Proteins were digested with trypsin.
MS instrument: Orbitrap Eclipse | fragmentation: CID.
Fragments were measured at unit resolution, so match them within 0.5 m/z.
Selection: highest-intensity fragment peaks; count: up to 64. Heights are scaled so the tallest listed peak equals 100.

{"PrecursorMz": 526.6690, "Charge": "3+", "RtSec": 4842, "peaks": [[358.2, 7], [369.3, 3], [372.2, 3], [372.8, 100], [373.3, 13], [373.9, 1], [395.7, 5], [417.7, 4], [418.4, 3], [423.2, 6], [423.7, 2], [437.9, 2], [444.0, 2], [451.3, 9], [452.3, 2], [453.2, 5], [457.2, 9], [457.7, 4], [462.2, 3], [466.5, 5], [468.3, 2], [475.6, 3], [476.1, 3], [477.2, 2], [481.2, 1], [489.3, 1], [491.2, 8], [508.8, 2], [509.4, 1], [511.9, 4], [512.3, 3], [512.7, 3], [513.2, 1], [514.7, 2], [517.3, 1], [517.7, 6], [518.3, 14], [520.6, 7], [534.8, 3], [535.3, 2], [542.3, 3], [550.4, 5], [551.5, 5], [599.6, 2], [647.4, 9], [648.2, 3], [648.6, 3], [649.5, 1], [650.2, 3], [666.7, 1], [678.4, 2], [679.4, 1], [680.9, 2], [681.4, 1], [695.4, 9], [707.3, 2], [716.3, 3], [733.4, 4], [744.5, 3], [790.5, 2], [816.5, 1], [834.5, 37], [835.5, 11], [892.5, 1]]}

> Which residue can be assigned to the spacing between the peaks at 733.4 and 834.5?
A residue mass of 101.0, that of threonine (T), matches the observed gap of 101.1.

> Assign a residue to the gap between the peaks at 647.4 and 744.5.
Peak-to-peak difference 97.1; matches proline (P), residue mass 97.1.

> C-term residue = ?
K, lysine.

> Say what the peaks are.
y1 451.3, y2 550.4, y3 647.4, y4 744.5, y4^2 372.8, b4 733.4, b5 834.5, b5^2 417.7, b6-H2O^2 457.2, y1 iso1 452.3, y3 iso1 648.2, b5 iso1 835.5

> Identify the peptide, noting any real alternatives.
[+304.2071]-ALPFTPPVK[+304.2071], 99%

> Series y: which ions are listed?
y1, y2, y3 and y4.

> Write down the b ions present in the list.
b4 and b5.